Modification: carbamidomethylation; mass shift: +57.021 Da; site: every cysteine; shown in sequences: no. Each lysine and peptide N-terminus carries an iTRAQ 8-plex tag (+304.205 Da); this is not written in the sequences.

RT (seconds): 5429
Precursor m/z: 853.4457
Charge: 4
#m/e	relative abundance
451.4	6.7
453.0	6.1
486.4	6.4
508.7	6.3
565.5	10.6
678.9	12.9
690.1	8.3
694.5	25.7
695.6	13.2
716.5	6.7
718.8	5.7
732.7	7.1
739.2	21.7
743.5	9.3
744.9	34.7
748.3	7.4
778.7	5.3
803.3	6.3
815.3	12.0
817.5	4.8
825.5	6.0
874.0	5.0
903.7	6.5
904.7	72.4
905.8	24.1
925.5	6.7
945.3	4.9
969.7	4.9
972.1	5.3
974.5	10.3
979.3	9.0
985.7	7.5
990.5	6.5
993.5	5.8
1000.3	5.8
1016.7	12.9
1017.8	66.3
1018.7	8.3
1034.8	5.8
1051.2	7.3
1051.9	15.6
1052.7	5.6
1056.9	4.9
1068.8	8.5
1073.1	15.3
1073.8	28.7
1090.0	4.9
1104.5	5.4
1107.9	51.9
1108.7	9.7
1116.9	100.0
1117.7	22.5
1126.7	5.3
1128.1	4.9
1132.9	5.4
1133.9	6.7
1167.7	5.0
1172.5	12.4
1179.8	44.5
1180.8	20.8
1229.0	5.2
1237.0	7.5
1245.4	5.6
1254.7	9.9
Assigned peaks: y(3) at 451.4; y(8) at 1016.7; y(17)(2+) at 1017.8; y(17)(3+) at 678.9; y(19)(2+) at 1116.9; y(19)(3+) at 744.9; b(3) at 694.5; b(7) at 1179.8; b(16)-18(2+) at 1051.2; b(2) or y(9)(2+) at 565.5; b(5) or y(15)(2+) at 904.7; b(3) iso1 at 695.6
Peptide call: FLEPIFQPTPEDVTISYLPLAHM[Oxidation]FER
Reliability: very likely
Modifications: oxidation on M23 | Formula: C153[13C]7H240N35[15N]O44S | Monoisotopic mass: 3409.7575 Da | Precursor error: -1.1 ppm | Intensity explained: 45% | Bond coverage: 5 of 25 | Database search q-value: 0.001 | From protein: Long-chain-fatty-acid--CoA ligase 5 (Acsl5, O88813) | Measured neutral mass: 3409.754 Da

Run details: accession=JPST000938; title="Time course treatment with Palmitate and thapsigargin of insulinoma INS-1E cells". The material is from Rattus rattus. enzyme=trypsin. For these measurements the instrument was LTQ Orbitrap Velos and fragmentation was done by CID. Fragment masses are of low resolution, good to about 0.5 m/z.